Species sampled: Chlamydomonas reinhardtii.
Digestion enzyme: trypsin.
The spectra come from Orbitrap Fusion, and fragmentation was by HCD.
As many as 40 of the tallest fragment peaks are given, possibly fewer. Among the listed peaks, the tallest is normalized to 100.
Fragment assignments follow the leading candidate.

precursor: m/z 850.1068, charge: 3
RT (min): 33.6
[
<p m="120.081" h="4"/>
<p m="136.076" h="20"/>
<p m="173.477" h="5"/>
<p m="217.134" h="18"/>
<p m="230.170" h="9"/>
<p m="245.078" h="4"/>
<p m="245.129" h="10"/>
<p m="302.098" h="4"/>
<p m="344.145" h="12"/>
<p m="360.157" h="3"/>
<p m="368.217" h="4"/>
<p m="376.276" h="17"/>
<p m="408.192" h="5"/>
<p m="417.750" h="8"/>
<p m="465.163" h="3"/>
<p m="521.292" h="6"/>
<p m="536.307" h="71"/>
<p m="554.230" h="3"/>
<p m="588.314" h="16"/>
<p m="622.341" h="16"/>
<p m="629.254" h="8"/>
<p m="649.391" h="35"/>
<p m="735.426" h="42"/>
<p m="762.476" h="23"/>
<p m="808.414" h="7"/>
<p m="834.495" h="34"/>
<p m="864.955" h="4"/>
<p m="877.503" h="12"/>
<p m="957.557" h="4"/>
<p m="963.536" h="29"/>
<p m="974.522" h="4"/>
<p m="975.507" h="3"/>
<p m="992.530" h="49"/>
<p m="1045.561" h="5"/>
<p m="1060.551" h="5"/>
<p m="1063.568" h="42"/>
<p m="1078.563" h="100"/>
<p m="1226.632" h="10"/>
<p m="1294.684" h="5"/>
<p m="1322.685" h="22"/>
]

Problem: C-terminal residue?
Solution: Lysine, written K.

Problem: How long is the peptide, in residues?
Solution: Its length is 17 residues.

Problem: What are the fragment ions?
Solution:
120.081 → F immonium
136.076 → Y immonium
217.134 → PF-CO internal
230.170 → tag ion
245.078 → ED internal
245.129 → PF internal
302.098 → AN(+0.98)D internal
344.145 → VED internal
360.157 → DPF internal
376.276 → y1+
408.192 → PFY internal
465.163 → YAN(+0.98)D internal
521.292 → b2+
536.307 → y2+
622.341 → b3+
649.391 → y3+
735.426 → b4+
762.476 → y4+
834.495 → b5+
877.503 → y5+
963.536 → b6+
974.522 → y6-H2O+
975.507 → y6-NH3+
992.530 → y6+
1045.561 → y7-H2O+
1060.551 → b7-H2O+
1063.568 → y7+
1078.563 → b7+
1226.632 → y8+
1294.684 → a9+
1322.685 → b9+

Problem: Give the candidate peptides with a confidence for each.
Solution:
#1 (+229.16)-YQTLVEDPFYAN(+0.98)DLIC(+57.02)K(+229.16) (99%)

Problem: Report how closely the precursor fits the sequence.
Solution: The calculated value is m/z 850.1064, and the resulting error is +0.5 ppm.